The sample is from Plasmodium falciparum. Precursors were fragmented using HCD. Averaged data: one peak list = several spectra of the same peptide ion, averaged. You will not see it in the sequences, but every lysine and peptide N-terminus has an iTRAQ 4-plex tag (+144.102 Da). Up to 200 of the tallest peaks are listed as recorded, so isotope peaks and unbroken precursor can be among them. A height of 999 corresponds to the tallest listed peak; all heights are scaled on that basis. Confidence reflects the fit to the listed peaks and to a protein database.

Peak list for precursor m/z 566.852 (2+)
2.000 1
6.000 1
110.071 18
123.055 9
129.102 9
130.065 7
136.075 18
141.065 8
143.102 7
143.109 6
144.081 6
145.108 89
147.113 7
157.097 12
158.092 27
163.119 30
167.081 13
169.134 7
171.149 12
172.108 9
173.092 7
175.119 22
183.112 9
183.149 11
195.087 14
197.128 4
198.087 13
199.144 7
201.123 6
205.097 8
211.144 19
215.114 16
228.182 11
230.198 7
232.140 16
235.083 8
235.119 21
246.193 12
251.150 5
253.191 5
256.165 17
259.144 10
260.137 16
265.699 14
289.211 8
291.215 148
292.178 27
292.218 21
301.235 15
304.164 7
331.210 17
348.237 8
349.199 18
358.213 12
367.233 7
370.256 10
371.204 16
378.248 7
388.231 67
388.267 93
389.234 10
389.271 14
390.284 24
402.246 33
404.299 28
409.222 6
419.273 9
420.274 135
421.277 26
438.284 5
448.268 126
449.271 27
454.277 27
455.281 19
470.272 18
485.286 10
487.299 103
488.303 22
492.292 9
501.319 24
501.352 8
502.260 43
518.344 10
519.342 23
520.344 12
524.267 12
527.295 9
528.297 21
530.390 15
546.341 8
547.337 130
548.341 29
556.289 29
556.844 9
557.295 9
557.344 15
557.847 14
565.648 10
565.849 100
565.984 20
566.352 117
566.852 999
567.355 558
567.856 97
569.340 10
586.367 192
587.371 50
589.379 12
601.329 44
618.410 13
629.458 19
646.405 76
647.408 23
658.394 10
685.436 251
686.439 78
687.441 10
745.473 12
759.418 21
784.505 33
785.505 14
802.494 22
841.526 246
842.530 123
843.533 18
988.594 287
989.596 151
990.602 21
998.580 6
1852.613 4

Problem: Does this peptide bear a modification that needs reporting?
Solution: No reportable modification.

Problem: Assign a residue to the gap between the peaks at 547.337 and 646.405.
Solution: A residue mass of 99.068, that of valine (V), matches the observed gap of 99.068.

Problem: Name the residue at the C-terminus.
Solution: Residue: arginine (R).

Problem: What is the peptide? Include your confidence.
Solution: FGVVVVGVGR
Posterior probability: 99%
Other candidates: none close

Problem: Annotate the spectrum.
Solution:
129.102 → internal GV-CO
145.108 → cleaved tag
157.097 → internal GV
158.092 → y1-NH3
171.149 → internal VV-CO
175.119 → y1
199.144 → internal VV
215.114 → y2-NH3
232.140 → y2
256.165 → internal GVV
292.178 → b1
331.210 → y3
349.199 → b2
371.204 → y4-NH3
388.231 → y4
389.234 → y4 13C
420.274 → a3
421.277 → a3 13C
448.268 → b3
449.271 → b3 13C
470.272 → y5-NH3
487.299 → y5
488.303 → y5 13C
519.342 → a4
520.344 → a4 13C
547.337 → b4
548.341 → b4 13C
566.852 → parent++
567.355 → parent++ 13C
567.856 → parent++ 13C2
569.340 → y6-NH3
586.367 → y6
587.371 → y6 13C
618.410 → a5
646.405 → b5
647.408 → b5 13C
685.436 → y7
686.439 → y7 13C
687.441 → y7 13C2
745.473 → b6
784.505 → y8
785.505 → y8 13C
802.494 → b7
841.526 → y9
842.530 → y9 13C
843.533 → y9 13C2

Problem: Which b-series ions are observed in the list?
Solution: b1, b2, b3, b4, b5, b6 and b7.

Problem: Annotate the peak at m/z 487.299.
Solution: m/z 487.299 is labelled y5, which refers to the last 5 residues (VGVGR), charge 1+.

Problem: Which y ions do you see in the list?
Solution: y1, y2, y3, y4, y5, y6, y7, y8 and y9.